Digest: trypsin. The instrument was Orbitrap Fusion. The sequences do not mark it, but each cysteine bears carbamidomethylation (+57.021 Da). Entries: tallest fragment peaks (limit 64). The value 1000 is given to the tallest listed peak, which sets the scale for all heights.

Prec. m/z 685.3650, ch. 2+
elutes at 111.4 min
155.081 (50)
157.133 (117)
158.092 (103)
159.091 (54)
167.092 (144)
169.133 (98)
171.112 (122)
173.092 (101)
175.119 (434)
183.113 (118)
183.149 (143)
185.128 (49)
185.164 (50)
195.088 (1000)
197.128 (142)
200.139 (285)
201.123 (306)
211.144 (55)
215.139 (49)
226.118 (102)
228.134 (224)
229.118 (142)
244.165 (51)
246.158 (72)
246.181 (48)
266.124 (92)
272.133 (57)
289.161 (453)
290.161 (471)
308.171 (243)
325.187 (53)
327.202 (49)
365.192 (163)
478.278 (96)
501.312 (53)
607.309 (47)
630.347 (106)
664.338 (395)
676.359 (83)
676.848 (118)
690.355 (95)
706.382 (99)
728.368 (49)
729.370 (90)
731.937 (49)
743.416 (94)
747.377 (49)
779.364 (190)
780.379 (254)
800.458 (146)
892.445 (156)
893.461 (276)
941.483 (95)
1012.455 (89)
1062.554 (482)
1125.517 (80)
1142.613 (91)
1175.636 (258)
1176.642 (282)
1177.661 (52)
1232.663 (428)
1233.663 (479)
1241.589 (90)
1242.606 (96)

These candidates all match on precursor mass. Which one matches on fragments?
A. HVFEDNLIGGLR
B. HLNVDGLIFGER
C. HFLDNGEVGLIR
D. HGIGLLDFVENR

Option D.

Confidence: confident
Peak assignments:
y1	175.119
y2	289.161
y5	664.338
y6	779.364
y7	892.445
y9	1062.554
y10	1175.636
y11	1232.663
b2	195.088
b3	308.171
b4	365.192
b5	478.278
b7	706.382
y1-NH3	158.092
y2-NH3	272.133
b3-H2O	290.161
a2	167.092
precursor-H2O 2+	676.359
precursor-NH3 2+	676.848
int. GI	171.112
int. LD-CO	201.123
int. GIG	228.134
int. LD	229.118
y10 isotope	1176.642
y11 isotope	1233.663